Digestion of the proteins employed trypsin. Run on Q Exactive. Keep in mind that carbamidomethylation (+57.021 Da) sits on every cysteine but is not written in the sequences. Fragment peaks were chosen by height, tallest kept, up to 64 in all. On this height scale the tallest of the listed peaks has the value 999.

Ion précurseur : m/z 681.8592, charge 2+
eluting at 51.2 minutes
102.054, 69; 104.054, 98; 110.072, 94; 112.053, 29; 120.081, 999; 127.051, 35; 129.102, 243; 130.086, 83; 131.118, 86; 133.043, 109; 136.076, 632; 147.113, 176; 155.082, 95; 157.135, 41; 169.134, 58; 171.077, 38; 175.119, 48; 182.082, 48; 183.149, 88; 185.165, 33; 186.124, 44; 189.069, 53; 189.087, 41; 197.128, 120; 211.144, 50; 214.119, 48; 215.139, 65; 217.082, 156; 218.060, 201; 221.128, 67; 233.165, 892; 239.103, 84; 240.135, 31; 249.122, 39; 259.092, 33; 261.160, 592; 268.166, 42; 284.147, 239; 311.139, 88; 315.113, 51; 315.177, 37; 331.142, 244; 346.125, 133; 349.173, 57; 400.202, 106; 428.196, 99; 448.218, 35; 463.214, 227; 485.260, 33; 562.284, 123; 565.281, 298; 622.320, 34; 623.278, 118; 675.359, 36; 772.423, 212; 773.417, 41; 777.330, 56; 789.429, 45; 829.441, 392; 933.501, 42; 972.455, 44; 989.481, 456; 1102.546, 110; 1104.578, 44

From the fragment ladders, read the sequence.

Since the precursor at m/z 681.8592 has charge 2+, its neutral mass is 1361.704 Da.

y-ion ladder, read starting at the C-terminus, from H2O plus a proton (19.018):
y1 147.113: +128.095 = K
y3 349.173: +202.060 = tentatively A + M, or D + S, order unknown
y4 463.214: +114.041 = N
y5 562.284: +99.070 = V
y6 675.359: +113.075 = L/I
y7 772.423: +97.064 = P
y8 829.441: +57.018 = G
y9 989.481: +160.040 = C(+57.02)
y10 1102.546: +113.065 = L/I
MH+ - last y ion: 260.17 = tentatively F + L/I, order unknown

From these steps alone: (260.17 Da)LCGPLVN(202.060 Da)K. Any L could be I.

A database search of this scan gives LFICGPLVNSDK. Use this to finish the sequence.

Gap 260.17 -> LF (260.152)
Gap 202.060 -> SD (202.059)
Its calculated mass is 1361.701 Da, and the precursor gives 1361.704.

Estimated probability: 99%
Marked peaks: immonium F 120.081; a(2) 233.165; b(2) 261.160; y(9) 989.481; y(8) 829.441; internal-ICG 331.142; y(1)-18 129.102; y(4) 463.214; y(7) 772.423; internal-CG 218.060; y(1) 147.113; y(5) 562.284; y(10) 1102.546; immonium C(cam) 133.043; internal-ICGP 428.196; internal-GP 155.082; internal-PL-28 183.149; y(1)-17 130.086; y(3) 349.173; internal-CGP 315.113; internal-PL 211.144; internal-VN 214.119; internal-VN-28 186.124; y(9)-17 972.455; internal-GPL 268.166; y(6) 675.359